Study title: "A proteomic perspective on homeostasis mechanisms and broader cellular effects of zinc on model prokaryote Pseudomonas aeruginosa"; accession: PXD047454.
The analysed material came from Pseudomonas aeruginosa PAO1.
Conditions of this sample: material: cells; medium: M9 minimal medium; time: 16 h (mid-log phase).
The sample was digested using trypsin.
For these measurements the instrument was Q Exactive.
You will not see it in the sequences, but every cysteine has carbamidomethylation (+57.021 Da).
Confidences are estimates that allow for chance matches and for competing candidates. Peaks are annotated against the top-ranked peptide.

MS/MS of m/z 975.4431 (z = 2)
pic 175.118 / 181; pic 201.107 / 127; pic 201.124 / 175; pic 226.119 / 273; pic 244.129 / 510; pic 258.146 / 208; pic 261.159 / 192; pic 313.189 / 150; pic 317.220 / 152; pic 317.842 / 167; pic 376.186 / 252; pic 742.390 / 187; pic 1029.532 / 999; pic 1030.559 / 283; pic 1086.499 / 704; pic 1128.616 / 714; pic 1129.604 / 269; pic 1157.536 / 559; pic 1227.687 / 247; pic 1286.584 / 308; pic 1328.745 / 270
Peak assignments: 317.220 y(3)+ +AVK | 1086.499 y(10)+ | 1157.536 y(11)+ +A | 1286.584 y(12)+ +E | 244.129 b(3)+ +VGS | 226.119 b(3)-H2O+ | 258.146 internal GSL
Ranking:
1. VGSLFCEAGESMMAYAVK (90%)
Mods: only the fixed ones
Chemical formula: C84H132N20O27S3
Calculated mass: 1948.8733 Da
Error: -0.8 ppm
Intensity explained: 39%
Source protein: N-acetyl-gamma-glutamyl-phosphate reductase (argC, Q9I5Q9)
Position in protein: 190-207
Order not fixed by the main ion series: V1-S3, L4-C6, G9-Y15, A16-K18